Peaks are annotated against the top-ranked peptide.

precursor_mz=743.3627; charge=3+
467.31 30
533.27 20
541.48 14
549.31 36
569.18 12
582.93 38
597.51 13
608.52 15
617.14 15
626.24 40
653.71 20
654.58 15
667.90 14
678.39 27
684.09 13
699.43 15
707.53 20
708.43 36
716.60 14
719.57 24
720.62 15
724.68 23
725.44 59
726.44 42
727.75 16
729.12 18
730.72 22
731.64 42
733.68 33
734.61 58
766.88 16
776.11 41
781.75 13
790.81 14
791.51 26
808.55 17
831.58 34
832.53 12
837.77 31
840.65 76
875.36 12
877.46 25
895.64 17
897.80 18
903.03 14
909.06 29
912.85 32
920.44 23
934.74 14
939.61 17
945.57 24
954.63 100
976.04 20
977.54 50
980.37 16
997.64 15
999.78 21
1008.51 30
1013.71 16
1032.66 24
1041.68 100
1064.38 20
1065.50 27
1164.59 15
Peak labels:
- y4, 549.31
- y5, 678.39
- y6, 791.51
- y7, 920.44
- y8, 977.54
- b9, 1008.51
- b10, 1065.50
- b11, 1164.59
- b12++, 626.24
- b14++, 719.57
- b15++, 776.11
- b16++, 840.65
- b18++, 954.63
- b19++, 1041.68
- b8-H2O, 877.46
- b16-H2O++, 831.58
- b19-H2O++, 1032.66
- a4, 467.31
Interpretation: HLEDLAESLGVSGELEDLC[Propionamide]K - probable, 90%
Mods: propionamide on C19 | Intensity explained: 42% | Neutral mass: 2227.066 Da | Order taken from the database: H1-L9, D17-L18

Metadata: Species: Magallana gigas. Recorded for this sample: material: gill mitochondria; extract: phosphoprotein-enriched mitochondrial proteins. The protein sample was treated with trypsin for digestion. Tandem mass spectra were obtained by CID. Fragment tolerance: 0.5 m/z.